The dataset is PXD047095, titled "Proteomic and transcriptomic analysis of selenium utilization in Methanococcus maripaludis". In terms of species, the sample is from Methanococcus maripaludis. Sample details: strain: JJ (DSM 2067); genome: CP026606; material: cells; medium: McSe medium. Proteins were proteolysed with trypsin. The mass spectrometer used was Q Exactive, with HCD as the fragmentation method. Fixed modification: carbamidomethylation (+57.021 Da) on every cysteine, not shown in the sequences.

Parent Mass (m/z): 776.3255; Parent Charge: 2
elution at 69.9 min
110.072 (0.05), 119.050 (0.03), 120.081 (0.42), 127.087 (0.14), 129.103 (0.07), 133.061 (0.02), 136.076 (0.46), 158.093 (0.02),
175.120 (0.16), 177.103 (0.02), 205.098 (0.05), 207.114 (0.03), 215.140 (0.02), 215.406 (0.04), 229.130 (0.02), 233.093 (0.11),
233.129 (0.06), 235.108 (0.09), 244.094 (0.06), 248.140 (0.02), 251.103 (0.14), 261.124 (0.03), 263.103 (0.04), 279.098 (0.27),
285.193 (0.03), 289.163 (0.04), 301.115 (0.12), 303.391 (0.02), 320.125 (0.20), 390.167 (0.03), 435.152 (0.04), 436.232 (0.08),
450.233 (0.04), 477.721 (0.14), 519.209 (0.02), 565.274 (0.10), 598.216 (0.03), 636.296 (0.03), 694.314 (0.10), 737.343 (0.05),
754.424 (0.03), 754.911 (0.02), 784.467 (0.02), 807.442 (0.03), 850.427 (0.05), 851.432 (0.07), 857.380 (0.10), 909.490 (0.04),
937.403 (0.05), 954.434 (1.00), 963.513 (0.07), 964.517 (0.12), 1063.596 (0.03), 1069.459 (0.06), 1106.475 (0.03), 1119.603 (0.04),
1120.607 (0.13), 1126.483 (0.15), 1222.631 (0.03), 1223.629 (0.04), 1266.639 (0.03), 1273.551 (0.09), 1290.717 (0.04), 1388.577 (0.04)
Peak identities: 175.120 y1 +R | 289.163 y2 +N | 436.232 y3 +F | 565.274 y4 +E | 694.314 y5 +E | 857.380 y6 +Y | 954.434 y7 +P | 477.721 y7++ | 1069.459 y8 +D | 1126.483 y9 +G | 1273.551 y10 +F | 1388.577 y11 +D | 279.098 b2 +YD | 598.216 b5 +FGD | 158.093 y1-NH3 | 937.403 y7-NH3 | 251.103 a2 | 177.103 internal FG-CO | 205.098 internal FG | 233.129 internal PY-CO | 235.108 internal DF-CO | 261.124 internal PY | 263.103 internal DF | 320.125 internal DFG | 390.167 internal PYE | 435.152 internal DFGD | 519.209 internal PYEE | 120.081 immonium F | 136.076 immonium Y
Plausible peptides: {"YDFGDPYEEFNR": 0.99}
Modifications: none
Precursor error: +3.3 ppm
Explained intensity: 70%
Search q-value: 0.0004
Neutral mass: 1550.636 Da